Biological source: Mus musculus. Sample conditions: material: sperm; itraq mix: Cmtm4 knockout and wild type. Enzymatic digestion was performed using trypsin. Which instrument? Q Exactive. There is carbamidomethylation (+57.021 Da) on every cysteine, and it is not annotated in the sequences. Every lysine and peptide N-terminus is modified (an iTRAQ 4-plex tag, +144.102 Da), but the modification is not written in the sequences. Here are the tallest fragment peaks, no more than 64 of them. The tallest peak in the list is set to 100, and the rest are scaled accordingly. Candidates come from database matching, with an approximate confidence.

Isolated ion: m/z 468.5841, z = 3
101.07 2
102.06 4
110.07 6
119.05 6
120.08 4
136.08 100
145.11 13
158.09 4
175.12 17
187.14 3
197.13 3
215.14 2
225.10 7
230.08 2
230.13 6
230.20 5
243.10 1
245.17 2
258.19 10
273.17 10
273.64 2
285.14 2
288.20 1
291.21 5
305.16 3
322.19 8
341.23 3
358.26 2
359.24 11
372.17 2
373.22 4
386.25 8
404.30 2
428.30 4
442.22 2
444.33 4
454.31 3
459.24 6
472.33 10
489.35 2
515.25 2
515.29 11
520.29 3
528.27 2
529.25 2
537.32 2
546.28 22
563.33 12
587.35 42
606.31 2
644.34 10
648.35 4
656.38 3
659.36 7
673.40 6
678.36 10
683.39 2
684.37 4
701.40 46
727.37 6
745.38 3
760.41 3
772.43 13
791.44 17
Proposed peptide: QIEETLSHFR
Chance of being right: 0.99
Theoretical neutral mass: 1402.7327 Da
Bonds covered: 9 of 9
Protein match: Hexokinase-1 (Hk1, P17710)
Position in protein: 525-534
Protein's organism: Mus musculus
Measured neutral mass: 1402.730 Da
Residues the ladder does not order: none
Explained peaks:
mz,ion
175.12,y1
322.19,y2
459.24,y3
230.13,y3(2+)
546.28,y4
273.64,y4(2+)
659.36,y5
760.41,y6
273.17,b1
386.25,b2
515.29,b3
644.34,b4
745.38,b5
158.09,y1-NH3
305.16,y2-NH3
442.22,y3-NH3
528.27,y4-H2O
529.25,y4-NH3
727.37,b5-H2O
606.31,b9-H2O(2+)
245.17,a1
358.26,a2
372.17,internal SHF
101.07,immonium Q
102.06,immonium E
110.07,immonium H
120.08,immonium F
145.11,whole tag